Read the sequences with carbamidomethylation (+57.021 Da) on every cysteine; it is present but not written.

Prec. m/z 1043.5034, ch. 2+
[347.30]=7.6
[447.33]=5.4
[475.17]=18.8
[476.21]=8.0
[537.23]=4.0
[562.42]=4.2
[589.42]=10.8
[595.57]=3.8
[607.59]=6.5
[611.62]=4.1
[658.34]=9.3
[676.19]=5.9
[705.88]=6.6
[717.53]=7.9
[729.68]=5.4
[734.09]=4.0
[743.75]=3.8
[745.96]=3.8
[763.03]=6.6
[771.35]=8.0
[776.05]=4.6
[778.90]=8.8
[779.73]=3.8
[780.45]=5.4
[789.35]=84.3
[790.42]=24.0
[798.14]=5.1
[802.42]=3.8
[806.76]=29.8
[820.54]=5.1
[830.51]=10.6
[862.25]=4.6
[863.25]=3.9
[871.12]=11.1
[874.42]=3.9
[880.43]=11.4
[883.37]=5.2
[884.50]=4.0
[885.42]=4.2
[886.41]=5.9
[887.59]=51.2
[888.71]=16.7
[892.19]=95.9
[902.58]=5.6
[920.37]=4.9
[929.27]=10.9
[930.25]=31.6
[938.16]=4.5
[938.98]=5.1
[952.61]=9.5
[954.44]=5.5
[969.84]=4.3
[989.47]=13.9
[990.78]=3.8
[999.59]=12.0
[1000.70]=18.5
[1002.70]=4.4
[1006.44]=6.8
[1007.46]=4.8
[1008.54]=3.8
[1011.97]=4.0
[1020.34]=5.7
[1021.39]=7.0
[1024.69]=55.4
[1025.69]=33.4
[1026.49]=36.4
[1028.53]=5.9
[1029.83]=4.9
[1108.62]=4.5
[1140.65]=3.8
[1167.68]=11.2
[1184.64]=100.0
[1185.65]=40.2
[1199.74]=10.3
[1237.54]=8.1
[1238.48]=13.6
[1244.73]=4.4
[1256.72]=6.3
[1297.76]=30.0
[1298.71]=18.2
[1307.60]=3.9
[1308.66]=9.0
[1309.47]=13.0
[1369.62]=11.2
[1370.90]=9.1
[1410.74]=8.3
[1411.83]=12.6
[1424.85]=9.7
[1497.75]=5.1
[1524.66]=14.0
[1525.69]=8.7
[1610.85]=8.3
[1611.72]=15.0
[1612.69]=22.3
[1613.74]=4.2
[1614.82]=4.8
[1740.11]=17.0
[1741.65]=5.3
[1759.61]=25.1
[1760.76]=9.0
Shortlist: {"[-17.0265]-QAYESNLICHGLQLEATR": 0.99}
Mods: ammonia loss on the N-terminus
Molecular formula: C89H140N26O30S
Matched intensity: 56%
Protein: Anoctamin-6 (Ano6, Q6P9J9)
Species: Mus musculus
Stretches of unproven order: Q1-A2, A16-R18
Interpreted peaks: y3 347.30 | a4 447.33 | b4 475.17 | b5 562.42 | y5 589.42 | b6-H2O 658.34 | b6 676.19 | y12++ 705.88 | y6 717.53 | y13++ 763.03 | b7-H2O 771.35 | b7 789.35 | b7 M+1 790.42 | y14++ 806.76 | y7 830.51 | y15++ 871.12 | a8 874.42 | b8-NH3 885.42 | y8 887.59 | y8 M+1 888.71 | b8 902.58 | y16++ 952.61 | y9 1024.69 | y9 M+1 1025.69 | y10-NH3 1167.68 | y10 1184.64 | y10 M+1 1185.65 | b10 1199.74 | b11-H2O 1238.48 | b11 1256.72 | y11 1297.76 | y11 M+1 1298.71 | b12 1369.62 | y12 1410.74 | b13 1497.75 | y13 1524.66 | y13 M+1 1525.69 | b14 1610.85 | y14 1611.72

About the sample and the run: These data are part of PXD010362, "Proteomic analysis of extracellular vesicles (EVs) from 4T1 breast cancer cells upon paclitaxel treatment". Species: Mus musculus. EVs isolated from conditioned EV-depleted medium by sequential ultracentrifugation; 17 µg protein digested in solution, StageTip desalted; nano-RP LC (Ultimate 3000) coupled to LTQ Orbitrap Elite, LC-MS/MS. Acquisition instrument: LTQ Orbitrap Elite. Low-resolution MS/MS; allow 0.5 m/z on fragment masses.